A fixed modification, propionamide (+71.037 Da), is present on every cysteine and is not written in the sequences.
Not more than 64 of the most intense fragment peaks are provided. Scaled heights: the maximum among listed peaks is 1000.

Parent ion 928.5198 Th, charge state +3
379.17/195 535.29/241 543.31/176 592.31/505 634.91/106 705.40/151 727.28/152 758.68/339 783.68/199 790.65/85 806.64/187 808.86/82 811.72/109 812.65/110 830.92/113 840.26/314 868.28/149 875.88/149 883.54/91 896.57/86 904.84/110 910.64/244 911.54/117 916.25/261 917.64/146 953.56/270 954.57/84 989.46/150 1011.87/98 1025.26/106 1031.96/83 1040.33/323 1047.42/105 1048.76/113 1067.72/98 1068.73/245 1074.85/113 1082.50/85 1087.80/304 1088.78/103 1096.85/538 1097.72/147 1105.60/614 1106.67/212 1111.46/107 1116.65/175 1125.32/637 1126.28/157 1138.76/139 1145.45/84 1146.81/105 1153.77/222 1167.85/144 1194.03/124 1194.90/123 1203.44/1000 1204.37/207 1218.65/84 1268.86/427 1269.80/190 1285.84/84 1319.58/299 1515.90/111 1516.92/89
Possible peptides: {"GDVKDVLLLDVTPLSLGIETLGGVMTK": "99%"}
Modifications: none
Monoisotopic mass: 2782.5402 Da
Error: -0.9 ppm
Matched intensity: 62%
Cleavages seen: 14 of 26
Order taken from the database: G1-L7, P13-S15, G17-E19, T26-K27
Fragment ions:
y3	379.17
y5	535.29
y6	592.31
b12^2+	634.91
y7	705.40
b7	727.28
y15^2+	758.68
b15^2+	783.68
y16^2+	808.86
b16^2+	840.26
y18^2+ or b18-H2O^2+	916.25
b9	953.56
b9 isotope	954.57
b19^2+	989.46
b20^2+	1040.33
b10	1068.73
b21-H2O^2+	1087.80
b21^2+	1096.85
y11	1105.60
y11 isotope	1106.67
b22^2+	1125.32
b23^2+	1153.77
b24^2+	1203.44
y12	1218.65
b25^2+	1268.86
y15	1515.90
y15 isotope	1516.92

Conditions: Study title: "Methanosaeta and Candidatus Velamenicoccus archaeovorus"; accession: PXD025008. The sample: run type: fraction series; organism: Methanosaeta and Candidatus Velamenicoccus archaeovorus (enrichment culture); material: cells; medium: methanogenic medium with limonene as carbon source; extract: 10 000 S pellet (10kS cells); fraction: gel slice 04. Proteins were proteolysed with trypsin. Fragment spectra were generated by CID and measured on LTQ Orbitrap Velos. Fragment tolerance: 0.5 m/z.